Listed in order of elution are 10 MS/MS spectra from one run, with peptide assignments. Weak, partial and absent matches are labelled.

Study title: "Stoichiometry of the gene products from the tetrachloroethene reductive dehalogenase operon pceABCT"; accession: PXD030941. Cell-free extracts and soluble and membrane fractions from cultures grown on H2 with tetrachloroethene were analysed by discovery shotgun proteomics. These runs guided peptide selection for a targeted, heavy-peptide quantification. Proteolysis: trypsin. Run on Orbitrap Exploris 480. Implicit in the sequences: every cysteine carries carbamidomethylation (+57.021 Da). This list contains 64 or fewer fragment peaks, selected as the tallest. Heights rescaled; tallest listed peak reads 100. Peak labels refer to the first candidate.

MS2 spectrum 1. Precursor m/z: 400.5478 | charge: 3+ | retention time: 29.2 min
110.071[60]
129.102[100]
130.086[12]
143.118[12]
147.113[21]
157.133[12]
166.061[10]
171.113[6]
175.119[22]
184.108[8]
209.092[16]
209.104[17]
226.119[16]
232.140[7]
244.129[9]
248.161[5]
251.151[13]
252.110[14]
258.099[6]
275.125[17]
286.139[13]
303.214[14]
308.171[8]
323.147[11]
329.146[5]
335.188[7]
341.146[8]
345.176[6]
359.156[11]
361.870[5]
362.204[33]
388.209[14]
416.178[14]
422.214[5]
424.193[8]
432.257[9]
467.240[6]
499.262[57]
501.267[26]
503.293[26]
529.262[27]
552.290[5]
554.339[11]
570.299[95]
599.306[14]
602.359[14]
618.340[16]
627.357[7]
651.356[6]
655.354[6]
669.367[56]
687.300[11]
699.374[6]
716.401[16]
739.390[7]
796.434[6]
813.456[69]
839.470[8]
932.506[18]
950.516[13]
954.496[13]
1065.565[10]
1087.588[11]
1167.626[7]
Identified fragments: y1 +K 147.113; y2 +T 248.161; y3 +N 362.204; y4 +H 499.262; y5 +A 570.299; y6 +V 669.367; y6^2+ 335.188; y8 +GI 839.470; y9 +D 954.496; b2 +DK 244.129; b3 +D 359.156; b4 +G 416.178; b5 +I 529.262; b7 +VA 699.374; y1-18 129.102; y1-17 130.086; y3-17 345.176; y5-18 552.290; y6-18 651.356; y10-17 1065.565; b2-18 226.119; b3-18 341.146; a5 501.267; internal GI-28 143.118; internal GI 171.113; internal AH 209.104; internal HN 252.110; internal DGI 286.139; internal VAH 308.171; internal AHN 323.147; internal VAHN 422.214; internal AHNT 424.193; imm H 110.071
Potential peptides:
- DKDGIVAHNTK with an M+2 precursor [0.99]
Monoisotopic mass: 1196.6149 Da
Residues whose order the peaks leave open: D1-K2

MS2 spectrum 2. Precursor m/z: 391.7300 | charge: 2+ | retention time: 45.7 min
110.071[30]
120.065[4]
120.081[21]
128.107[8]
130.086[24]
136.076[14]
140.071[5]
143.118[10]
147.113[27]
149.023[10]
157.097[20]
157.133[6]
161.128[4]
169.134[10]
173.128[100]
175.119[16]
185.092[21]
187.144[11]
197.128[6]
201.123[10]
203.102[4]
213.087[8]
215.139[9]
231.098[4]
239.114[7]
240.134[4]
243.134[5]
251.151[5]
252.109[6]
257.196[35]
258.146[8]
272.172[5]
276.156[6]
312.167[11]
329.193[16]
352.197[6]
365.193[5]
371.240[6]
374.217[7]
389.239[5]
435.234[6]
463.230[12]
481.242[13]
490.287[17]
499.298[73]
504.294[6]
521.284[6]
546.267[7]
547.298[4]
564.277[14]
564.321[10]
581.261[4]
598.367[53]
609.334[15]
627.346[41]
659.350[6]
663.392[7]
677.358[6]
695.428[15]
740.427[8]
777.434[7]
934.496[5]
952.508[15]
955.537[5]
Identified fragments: y1 +R 175.119; y3 +PG 329.193; y5 +GL 499.298; y6 +V 598.367; b2 +SP 185.092; y3-17 312.167; a2 157.097
Potential peptides:
- SPVGLPGR [0.98]
Monoisotopic mass: 781.4446 Da
Residues whose order the peaks leave open: S1-P2, G4-L5, P6-G7

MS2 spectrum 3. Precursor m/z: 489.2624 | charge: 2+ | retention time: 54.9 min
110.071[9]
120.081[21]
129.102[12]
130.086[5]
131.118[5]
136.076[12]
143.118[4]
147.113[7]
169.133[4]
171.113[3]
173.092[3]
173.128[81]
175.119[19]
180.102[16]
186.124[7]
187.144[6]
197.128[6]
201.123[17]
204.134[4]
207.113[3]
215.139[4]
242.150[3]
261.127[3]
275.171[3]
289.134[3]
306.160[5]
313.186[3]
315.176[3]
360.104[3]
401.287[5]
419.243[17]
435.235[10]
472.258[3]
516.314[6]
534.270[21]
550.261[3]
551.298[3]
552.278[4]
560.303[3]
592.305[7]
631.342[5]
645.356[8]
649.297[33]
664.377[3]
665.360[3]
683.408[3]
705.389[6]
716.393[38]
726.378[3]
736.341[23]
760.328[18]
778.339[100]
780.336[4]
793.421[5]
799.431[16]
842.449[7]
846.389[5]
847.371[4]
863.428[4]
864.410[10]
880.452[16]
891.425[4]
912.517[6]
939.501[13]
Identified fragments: y1 +R 175.119; y3 +IL 401.287; y4 +D 516.314; y5 +E 645.356; y6 +A 716.393; y7 +M[+15.9949] 863.428; b2 +LM[+15.9949] 261.127; y7-64 799.431; b2-64 197.128
Potential peptides:
- LM[+15.9949]AEDILR with an M+1 precursor [0.90]
Monoisotopic mass: 975.5059 Da
Residues whose order the peaks leave open: none

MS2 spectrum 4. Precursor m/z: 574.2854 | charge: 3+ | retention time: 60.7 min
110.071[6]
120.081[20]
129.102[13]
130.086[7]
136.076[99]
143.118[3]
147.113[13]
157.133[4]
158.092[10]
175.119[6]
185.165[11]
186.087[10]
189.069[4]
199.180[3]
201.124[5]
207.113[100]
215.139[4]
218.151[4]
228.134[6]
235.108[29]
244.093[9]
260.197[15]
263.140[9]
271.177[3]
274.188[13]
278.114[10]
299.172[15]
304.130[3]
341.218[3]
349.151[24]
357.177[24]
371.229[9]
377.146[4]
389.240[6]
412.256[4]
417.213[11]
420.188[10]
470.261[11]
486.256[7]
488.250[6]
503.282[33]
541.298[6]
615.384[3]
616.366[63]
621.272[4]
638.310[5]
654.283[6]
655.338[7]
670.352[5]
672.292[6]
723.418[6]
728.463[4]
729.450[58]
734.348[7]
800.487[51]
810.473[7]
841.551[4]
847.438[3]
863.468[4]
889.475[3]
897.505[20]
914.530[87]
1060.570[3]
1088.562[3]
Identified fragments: y1 +K 147.113; y2 +A 218.151; b6 672.292; y1-18 129.102; y1-17 130.086; y2-17 201.124; b6-18 654.283; imm F 120.081
Potential peptides:
- RDPDSTVEFDLDLAK [0.50]

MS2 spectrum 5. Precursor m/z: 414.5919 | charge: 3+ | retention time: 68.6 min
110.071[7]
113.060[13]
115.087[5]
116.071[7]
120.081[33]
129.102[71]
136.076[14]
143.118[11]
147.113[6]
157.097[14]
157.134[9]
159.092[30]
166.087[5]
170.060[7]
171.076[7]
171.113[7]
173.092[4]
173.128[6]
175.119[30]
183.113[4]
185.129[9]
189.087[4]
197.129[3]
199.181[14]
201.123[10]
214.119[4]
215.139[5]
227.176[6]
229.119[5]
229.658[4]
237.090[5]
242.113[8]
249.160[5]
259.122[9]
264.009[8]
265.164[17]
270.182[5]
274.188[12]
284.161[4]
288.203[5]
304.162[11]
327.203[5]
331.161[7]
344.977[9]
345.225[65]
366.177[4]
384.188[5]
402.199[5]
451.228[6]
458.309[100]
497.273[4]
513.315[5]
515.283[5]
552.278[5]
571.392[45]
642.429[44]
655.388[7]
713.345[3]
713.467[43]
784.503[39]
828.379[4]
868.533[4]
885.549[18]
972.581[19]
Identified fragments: y1 +R 175.119; y2 +V 274.188; y3 +A 345.225; y4 +I 458.309; y4^2+ 229.658; y5 +L 571.392; y6 +A 642.429; y7 +A 713.467; y8 +A 784.503; y9 +T 885.549; y10 +S 972.581; b2 +GV 157.097; b3 +I 270.182; y9-17 868.533; a2 129.102; internal AV-28 143.118; internal AL-28 157.134; internal ST-18 171.076; internal AV 171.113; internal TA 173.092; internal IS-28 173.128; internal IS-18 183.113; internal AL 185.129; internal ST 189.087; internal LI-28 199.181; internal IS 201.123; internal AAA 214.119; internal LI 227.176; internal AAAL 327.203; internal STAA 331.161
Potential peptides:
- GVISTAAALIAVR [0.99]
Monoisotopic mass: 1240.7503 Da
Residues whose order the peaks leave open: G1-V2

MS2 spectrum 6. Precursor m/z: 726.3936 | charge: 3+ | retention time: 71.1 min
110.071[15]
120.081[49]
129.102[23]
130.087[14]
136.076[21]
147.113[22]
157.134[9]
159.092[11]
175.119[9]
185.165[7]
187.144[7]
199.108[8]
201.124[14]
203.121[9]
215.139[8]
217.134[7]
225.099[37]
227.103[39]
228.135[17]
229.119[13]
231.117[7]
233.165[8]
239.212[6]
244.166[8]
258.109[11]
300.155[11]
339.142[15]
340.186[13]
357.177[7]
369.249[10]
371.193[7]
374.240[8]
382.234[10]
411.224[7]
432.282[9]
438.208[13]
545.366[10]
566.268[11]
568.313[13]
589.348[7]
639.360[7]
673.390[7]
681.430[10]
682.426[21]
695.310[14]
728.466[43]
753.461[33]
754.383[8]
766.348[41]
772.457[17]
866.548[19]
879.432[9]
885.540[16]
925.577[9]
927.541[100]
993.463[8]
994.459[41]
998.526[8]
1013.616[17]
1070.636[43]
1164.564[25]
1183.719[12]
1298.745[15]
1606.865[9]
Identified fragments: y1 +K 147.113; y4 +ATI 432.282; y5 +L 545.366; y6 +H 682.426; y7 +A 753.461; y8 +I 866.548; y9 +F 1013.616; y10 +G 1070.636; y11 +L 1183.719; y12 +D 1298.745; b2 +SH 225.099; b3 +N 339.142; b4 +V 438.208; b5 +Q 566.268; b6 +E 695.310; b7 +A 766.348; b8 +L 879.432; b9 +D 994.459; b11 +LG 1164.564; y1-18 129.102; y1-17 130.087; internal TI-28 187.144; internal LD-28 201.124; internal TI 215.139; internal VQ 228.135; internal LD 229.119; internal QE 258.109; internal ALD 300.155; internal VQE 357.177; imm H 110.071; imm F 120.081
Potential peptides:
- SHNVQEALDLGFIAHLATIK [0.99]
Monoisotopic mass: 2176.1641 Da
Residues whose order the peaks leave open: S1-H2, A17-I19

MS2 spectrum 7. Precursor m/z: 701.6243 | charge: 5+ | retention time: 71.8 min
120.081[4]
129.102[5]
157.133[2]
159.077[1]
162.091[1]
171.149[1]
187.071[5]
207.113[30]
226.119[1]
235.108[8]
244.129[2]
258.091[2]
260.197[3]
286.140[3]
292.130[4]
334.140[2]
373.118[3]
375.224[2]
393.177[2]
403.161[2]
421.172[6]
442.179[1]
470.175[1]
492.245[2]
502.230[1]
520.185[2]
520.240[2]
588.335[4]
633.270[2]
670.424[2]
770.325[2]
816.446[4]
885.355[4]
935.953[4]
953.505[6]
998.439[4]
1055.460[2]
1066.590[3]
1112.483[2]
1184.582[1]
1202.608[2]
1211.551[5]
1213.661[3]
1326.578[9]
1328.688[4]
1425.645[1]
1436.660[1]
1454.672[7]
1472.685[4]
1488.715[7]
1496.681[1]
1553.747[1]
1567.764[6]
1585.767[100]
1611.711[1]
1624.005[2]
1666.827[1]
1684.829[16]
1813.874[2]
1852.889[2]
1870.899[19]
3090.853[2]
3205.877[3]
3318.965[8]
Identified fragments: y6 670.424; y14 1624.005; y28 3090.853; y29 +D 3205.877; y30 +L 3318.965; a2 157.133; imm F 120.081
Potential peptides:
- ALLDGTVFRAPVLVEGIKPLVTTWKKPITIAR with an M+1 precursor [0.60]

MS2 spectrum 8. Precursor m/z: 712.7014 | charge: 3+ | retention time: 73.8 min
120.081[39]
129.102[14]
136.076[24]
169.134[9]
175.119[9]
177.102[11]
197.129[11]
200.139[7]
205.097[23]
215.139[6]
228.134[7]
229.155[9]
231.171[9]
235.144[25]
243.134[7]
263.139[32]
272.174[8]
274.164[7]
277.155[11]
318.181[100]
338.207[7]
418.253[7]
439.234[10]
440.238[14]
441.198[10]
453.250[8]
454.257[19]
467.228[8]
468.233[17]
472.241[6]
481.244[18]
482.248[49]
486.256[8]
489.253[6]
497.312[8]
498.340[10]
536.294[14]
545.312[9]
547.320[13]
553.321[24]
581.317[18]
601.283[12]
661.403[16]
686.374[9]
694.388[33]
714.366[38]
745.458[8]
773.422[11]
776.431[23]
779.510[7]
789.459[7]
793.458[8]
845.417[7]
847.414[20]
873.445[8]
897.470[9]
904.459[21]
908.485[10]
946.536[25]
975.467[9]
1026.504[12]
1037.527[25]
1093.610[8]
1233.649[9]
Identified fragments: y1 +R 175.119; y2 +P 272.174; y4 +LL 498.340; y5 +Y 661.403; y6 +D 776.431; y8 +GL 946.536; y9 +F 1093.610; imm F 120.081; imm Y 136.076
Potential peptides:
- EEGLKEEDLFGLDYLLPR [0.90]
Monoisotopic mass: 2135.0787 Da
Residues whose order the peaks leave open: E1-L9, G11-L12

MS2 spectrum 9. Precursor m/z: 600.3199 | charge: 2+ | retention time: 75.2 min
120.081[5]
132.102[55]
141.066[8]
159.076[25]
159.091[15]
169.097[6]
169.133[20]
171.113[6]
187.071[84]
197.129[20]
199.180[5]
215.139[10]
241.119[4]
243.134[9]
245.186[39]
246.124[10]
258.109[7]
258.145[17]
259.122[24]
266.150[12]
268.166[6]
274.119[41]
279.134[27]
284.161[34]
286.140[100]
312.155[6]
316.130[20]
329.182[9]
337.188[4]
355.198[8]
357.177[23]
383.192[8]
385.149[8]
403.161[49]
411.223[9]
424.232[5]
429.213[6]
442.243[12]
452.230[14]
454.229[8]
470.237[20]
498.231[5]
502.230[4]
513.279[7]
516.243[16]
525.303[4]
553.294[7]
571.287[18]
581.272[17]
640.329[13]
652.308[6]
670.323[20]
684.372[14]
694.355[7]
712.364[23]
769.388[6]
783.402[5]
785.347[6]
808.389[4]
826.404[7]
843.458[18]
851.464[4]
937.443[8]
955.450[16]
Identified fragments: y1 +L 132.102; y2 +L 245.186; y7 843.458; b2 +GE 187.071; b3 +V 286.140; b4 +A 357.177; b5 +P 454.229; b6 +V 553.294; b7 +S 640.329; b8 +W 826.404; b9 +E 955.450; b9-18 937.443; a2 159.076; a3 258.145; a4 329.182; a6 525.303; internal AP 169.097; internal PV-28 169.133; internal VA 171.113; internal PV 197.129; internal EL-28 215.139; internal EL 243.134; internal SW-28 246.124; internal PVS-18 266.150; internal VAP 268.166; internal SW 274.119; internal PVS 284.161; internal WE 316.130; internal APVS 355.198; internal SWE-18 385.149; internal SWE 403.161; internal WEL 429.213; internal PVSW 470.237; internal VSWE 502.230; internal SWEL 516.243; internal PVSWEL 712.364; imm W 159.091
Potential peptides:
- GEVAPVSWELL [0.99]
Monoisotopic mass: 1198.6234 Da
Residues whose order the peaks leave open: G1-E2

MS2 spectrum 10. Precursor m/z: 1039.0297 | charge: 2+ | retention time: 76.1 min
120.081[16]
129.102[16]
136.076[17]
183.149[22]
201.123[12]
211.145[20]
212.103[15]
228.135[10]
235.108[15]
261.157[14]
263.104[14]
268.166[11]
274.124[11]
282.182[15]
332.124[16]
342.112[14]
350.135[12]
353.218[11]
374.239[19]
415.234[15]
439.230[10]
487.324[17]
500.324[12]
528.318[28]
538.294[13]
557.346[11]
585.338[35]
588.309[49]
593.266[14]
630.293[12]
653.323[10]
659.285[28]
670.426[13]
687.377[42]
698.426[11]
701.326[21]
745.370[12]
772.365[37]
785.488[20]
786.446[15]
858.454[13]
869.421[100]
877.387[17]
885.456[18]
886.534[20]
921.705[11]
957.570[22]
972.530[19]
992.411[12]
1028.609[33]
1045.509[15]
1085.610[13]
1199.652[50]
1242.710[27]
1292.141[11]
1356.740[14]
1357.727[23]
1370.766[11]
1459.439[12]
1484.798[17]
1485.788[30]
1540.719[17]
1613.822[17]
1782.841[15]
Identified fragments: y5 588.309; y6 +V 687.377; y7 +V 786.446; y8 +W 972.530; y9 +L 1085.610; y10 +N 1199.652; y14 1613.822; b2 +DF 263.104; b3 +S 350.135; b8 877.387; b3-18 332.124; a2 235.108; imm F 120.081
Potential peptides:
- DFSIEN[+0.9840]GINLWVVGDQIR with an M+1 precursor [0.90]
Monoisotopic mass: 2075.0324 Da
Residues whose order the peaks leave open: D1-F2, E5-I8, G14-R18